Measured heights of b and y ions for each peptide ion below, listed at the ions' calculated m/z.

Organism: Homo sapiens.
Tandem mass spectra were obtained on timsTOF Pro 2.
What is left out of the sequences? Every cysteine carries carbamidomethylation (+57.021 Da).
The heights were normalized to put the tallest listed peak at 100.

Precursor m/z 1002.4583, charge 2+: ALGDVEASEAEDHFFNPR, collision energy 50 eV
MZ 272.172 INT 45 [y2]
MZ 357.177 INT 61 [b4]
MZ 386.215 INT 6 [y3]
MZ 456.245 INT 80 [b5]
MZ 533.283 INT 90 [y4]
MZ 585.288 INT 64 [b6]
MZ 656.325 INT 26 [b7]
MZ 680.352 INT 93 [y5]
MZ 743.357 INT 42 [b8]
MZ 817.410 INT 34 [y6]
MZ 932.437 INT 27 [y7]
MZ 1061.480 INT 38 [y8]
MZ 1072.479 INT 26 [b11]
MZ 1132.517 INT 32 [y9]
MZ 1187.506 INT 100 [b12]
MZ 1324.565 INT 18 [b13]
MZ 1348.592 INT 38 [y11]

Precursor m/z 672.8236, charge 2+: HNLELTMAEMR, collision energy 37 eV
MZ 252.109 INT 100 [b2]
MZ 306.159 INT 30 [y2]
MZ 365.193 INT 24 [b3]
MZ 494.236 INT 51 [b4]
MZ 506.239 INT 22 [y4]
MZ 607.320 INT 48 [b5]
MZ 708.367 INT 30 [b6]
MZ 738.327 INT 61 [y6]
MZ 839.408 INT 23 [b7]
MZ 851.411 INT 25 [y7]
MZ 980.454 INT 42 [y8]
MZ 1039.488 INT 39 [b9]
MZ 1093.538 INT 22 [y9]
MZ 1207.581 INT 32 [y10]

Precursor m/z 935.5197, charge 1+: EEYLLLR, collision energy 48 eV
MZ 259.092 INT 12 [b2]
MZ 422.156 INT 61 [b3]
MZ 535.240 INT 39 [b4]
MZ 677.434 INT 100 [y5]
MZ 761.408 INT 57 [b6]
MZ 806.477 INT 30 [y6]

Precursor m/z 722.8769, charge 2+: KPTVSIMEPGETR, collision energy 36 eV
MZ 226.155 INT 79 [b2]
MZ 426.271 INT 56 [b4]
MZ 513.303 INT 25 [b5]
MZ 559.283 INT 54 [y5]
MZ 626.387 INT 76 [b6]
MZ 688.326 INT 33 [y6]
MZ 757.428 INT 40 [b7]
MZ 819.367 INT 49 [y7]
MZ 886.470 INT 42 [b8]
MZ 932.451 INT 35 [y8]
MZ 1019.483 INT 100 [y9]
MZ 1118.551 INT 59 [y10]
MZ 1169.587 INT 12 [b11]
MZ 1219.599 INT 33 [y11]
MZ 1270.635 INT 55 [b12]
MZ 1316.651 INT 44 [y12]

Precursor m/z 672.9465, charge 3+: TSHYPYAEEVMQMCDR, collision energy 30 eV
MZ 410.685 INT 45 [b7^2]
MZ 450.177 INT 37 [y3]
MZ 475.206 INT 59 [b8^2]
MZ 489.209 INT 49 [b4]
MZ 539.727 INT 19 [b9^2]
MZ 581.217 INT 62 [y4]
MZ 586.262 INT 61 [b5]
MZ 589.262 INT 83 [b10^2]
MZ 599.238 INT 52 [y9^2]
MZ 654.782 INT 100 [b11^2]
MZ 709.276 INT 94 [y5]
MZ 716.289 INT 37 [y11^2]
MZ 749.325 INT 36 [b6]
MZ 820.362 INT 35 [b7]
MZ 840.316 INT 38 [y6]
MZ 939.385 INT 27 [y7]
MZ 949.405 INT 49 [b8]
MZ 1068.427 INT 31 [y8]
MZ 1078.448 INT 25 [b9]
MZ 1177.516 INT 69 [b10]